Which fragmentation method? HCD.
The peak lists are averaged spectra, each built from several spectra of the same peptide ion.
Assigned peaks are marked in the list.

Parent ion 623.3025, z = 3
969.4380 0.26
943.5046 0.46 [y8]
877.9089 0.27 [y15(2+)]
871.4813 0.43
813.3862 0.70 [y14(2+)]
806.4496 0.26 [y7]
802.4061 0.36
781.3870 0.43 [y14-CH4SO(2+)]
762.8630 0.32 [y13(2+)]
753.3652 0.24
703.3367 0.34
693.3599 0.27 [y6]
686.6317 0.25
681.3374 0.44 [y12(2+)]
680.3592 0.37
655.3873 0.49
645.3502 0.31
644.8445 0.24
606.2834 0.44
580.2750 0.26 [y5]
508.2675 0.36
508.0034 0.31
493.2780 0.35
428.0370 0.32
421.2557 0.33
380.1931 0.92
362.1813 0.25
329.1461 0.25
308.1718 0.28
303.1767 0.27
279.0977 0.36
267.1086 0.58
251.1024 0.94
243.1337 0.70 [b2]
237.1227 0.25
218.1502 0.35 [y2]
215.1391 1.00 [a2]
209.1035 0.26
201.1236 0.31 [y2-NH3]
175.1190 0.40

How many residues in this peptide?
It contains 16 residues.

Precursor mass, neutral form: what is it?
1866.886 Da, the result of (m/z minus 1.00728) times 3.

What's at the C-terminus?
The residue is lysine (K).

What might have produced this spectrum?
IETYM(+15.99)DGVHLIC(+57.02)TTAK (confidence 99%)

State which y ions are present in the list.
y2, y5, y6, y7, y8, y12, y13, y14 and y15.

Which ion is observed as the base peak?
Peak at m/z 215.1391, assigned a2: the first 2 residues (IE), charge 1+, minus CO.